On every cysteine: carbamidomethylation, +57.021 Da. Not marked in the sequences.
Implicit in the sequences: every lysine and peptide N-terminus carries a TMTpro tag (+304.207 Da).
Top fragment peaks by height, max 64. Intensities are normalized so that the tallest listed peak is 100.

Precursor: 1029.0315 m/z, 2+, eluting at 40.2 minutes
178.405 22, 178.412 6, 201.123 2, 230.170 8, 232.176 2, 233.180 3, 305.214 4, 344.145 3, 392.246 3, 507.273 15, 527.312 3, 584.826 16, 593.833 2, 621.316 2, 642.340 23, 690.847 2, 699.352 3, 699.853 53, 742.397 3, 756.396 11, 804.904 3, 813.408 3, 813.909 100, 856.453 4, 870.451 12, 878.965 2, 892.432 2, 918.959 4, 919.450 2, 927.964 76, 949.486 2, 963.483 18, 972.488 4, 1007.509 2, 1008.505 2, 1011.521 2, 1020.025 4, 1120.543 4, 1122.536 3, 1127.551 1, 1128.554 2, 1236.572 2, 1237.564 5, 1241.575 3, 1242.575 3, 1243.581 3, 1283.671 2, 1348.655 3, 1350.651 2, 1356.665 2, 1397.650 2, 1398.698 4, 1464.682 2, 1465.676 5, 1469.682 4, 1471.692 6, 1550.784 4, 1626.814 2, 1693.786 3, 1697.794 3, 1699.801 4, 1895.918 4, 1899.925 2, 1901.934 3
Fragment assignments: y11 at 1550.78; b1 +S at 392.25; b2 +D at 507.27; b3 +N at 621.32; b6 +KDD at 1283.67; b6^2 at 642.34; b7 +D at 1398.70; b7^2 at 699.85; b8^2 +I at 756.40; b9 +D at 1626.81; b9^2 at 813.91; b10^2 +I at 870.45; b11^2 +D at 927.96; b12^2 +A at 963.48; b7-H2O^2 at 690.85; b9-H2O^2 at 804.90; b11-H2O^2 at 918.96; b11-NH3^2 at 919.45; precursor-H2O^2 at 1020.03; internal DDI at 344.15; tag ion at 305.21
Likeliest peptide: SDNKDDDIDIDAI
Assignment confidence: confident, 99%
Error: +1.3 ppm
Matched intensity: 68%
Backbone bonds with an ion: 10 of 12
Source protein: Eukaryotic translation initiation factor 5 (EIF5, P55010)
Residues: 419-431
Taxon: Homo sapiens

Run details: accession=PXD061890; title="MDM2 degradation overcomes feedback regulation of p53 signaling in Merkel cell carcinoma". Origin (species): Homo sapiens. Proteins were proteolysed with trypsin. Recorded with HCD fragmentation (instrument: Orbitrap Fusion Lumos).